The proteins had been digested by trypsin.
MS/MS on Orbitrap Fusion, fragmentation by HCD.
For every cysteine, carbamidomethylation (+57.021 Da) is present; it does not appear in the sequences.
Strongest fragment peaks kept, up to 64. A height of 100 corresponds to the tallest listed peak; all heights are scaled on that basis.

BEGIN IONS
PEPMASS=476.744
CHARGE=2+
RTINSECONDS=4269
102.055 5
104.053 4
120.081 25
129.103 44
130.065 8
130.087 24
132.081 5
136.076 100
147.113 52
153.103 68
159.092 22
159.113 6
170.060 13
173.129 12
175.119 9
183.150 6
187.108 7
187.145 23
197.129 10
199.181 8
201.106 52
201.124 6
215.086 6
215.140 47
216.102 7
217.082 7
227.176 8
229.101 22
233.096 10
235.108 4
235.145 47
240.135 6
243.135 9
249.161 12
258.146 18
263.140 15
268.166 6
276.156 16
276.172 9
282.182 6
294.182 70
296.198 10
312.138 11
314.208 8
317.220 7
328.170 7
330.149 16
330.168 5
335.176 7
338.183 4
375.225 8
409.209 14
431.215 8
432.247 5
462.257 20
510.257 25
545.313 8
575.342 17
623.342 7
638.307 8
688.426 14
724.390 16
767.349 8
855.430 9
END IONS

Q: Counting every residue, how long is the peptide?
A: Residue count: 8.

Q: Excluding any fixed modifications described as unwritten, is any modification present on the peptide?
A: The answer is no.

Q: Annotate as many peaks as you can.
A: 147.113 (y1 +K) | 294.182 (y2 +F) | 409.209 (y3 +D) | 510.257 (y4 +T) | 623.342 (y5 +I) | 724.390 (y6 +T) | 855.430 (y7 +M) | 229.101 (b2 +PM) | 330.149 (b3 +T) | 129.103 (y1-H2O) | 130.087 (y1-NH3) | 276.172 (y2-H2O) | 312.138 (b3-H2O) | 201.106 (a2) | 330.168 (int(ITD)) | 431.215 (int(TITD)) | 104.053 (imm(M)) | 120.081 (imm(F))

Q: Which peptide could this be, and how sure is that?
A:
1. PMTITDFK (high)

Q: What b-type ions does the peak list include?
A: b2 and b3.